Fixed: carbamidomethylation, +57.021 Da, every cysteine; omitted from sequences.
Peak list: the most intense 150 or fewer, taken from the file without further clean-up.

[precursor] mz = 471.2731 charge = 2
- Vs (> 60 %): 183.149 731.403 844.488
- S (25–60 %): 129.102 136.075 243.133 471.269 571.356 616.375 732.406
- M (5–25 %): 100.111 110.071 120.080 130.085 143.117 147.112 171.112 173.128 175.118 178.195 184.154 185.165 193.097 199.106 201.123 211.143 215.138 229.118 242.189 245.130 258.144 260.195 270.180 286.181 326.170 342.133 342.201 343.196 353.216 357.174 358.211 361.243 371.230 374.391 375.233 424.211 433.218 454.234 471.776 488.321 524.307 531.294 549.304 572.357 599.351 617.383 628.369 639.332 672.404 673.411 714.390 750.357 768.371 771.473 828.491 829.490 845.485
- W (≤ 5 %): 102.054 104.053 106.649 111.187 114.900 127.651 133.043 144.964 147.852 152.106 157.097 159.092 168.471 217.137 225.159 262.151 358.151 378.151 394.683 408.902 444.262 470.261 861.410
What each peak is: 731.403 -> y6, 844.488 -> y7, 183.149 -> a2, 616.375 -> y5, 732.406 -> y6 iso1, 471.269 -> p²⁺, 175.118 -> y1, 549.304 -> b5-H2O, 845.485 -> y7 iso1, 211.143 -> b2, 375.233 -> y3, 326.170 -> b3, 471.776 -> p²⁺ iso1, 488.321 -> y4, 617.383 -> y5 iso1, 599.351 -> y5-NH3, 358.211 -> y3-NH3, 454.234 -> b4, 357.174 -> internal LDQ, 184.154 -> a2 iso1, 262.151 -> y2, 470.261 -> internal LDQL
Proposed peptide: PLDQLISR (almost certain)
Formula: C41H72N12O13
Theoretical neutral mass: 940.5342 Da
Bonds covered: 7 of 7
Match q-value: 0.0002
Source protein: Cytochrome c oxidase assembly factor 4 homolog, mitochondrial (COA4, Q9NYJ1)
Position in protein: 24-31
Taxon: Homo sapiens
Peptide ends: one end was not made by the enzyme
Order not fixed by the main ion series: none

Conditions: The sample was taken from Homo sapiens. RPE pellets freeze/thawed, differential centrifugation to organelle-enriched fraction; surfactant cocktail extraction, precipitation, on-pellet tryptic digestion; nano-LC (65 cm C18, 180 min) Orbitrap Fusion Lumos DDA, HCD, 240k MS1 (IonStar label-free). The sample: material: retinal pigment epithelium, organelle-enriched fraction; clinical group: no AMD (Minnesota Grading System stage 1). The peptides result from digestion with trypsin. Measured on Orbitrap Fusion Lumos.